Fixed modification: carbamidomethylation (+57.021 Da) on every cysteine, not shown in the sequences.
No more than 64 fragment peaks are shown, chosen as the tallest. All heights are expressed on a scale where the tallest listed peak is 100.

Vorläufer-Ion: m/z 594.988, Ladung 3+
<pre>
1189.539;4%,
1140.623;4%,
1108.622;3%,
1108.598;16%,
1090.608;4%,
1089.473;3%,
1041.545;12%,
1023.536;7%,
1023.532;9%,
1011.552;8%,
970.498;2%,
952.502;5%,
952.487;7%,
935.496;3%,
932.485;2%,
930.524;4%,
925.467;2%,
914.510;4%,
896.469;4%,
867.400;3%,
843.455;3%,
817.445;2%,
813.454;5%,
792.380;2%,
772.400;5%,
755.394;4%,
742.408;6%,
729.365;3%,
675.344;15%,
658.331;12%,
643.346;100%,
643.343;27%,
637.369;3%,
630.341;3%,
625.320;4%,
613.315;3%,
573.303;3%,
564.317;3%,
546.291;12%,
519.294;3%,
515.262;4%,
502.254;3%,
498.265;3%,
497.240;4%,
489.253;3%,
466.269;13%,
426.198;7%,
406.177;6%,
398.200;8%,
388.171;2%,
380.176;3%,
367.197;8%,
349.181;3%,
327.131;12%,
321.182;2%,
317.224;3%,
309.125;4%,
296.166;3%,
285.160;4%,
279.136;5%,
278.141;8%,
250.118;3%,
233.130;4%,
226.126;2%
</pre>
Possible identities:
  VGINYQPPTAVPGGDVAK (90%)
Modifications: none
Chemical formula: C80H127N21O25
Monoisotopic mass: 1781.9312 Da
Cleavages seen: 8 of 17
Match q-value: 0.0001
Observed mass: 1781.942 Da
Peak identities:
ion	m/z
y3	317.224
y6	546.291
y7	643.343
y8	742.408
y9	813.454
y10	914.510
y11	1011.552
y12	1108.598
b6	675.344
b7	772.400
b9	970.498
b10	1041.545
b11	1140.623
y7-H2O	625.320
y10-H2O	896.469
y12-H2O	1090.608
b4-NH3	367.197
b6-NH3	658.331
b9-H2O	952.487
b10-H2O	1023.532
int(PGGD)	327.131
int(NYQ)	406.177
int(PGGDV)	426.198
int(PPTAV)	466.269
int(PGGDVA)	497.240

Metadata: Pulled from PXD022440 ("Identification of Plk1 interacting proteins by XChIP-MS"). The sample material stems from Xenopus laevis. Conditions of this sample: material: chromatin immunoprecipitate from sperm nuclei replicated in egg extract; extract: formaldehyde cross-linked chromatin immunoprecipitation, in-gel tryptic digest. enzyme=trypsin. Instrument | TripleTOF 4600.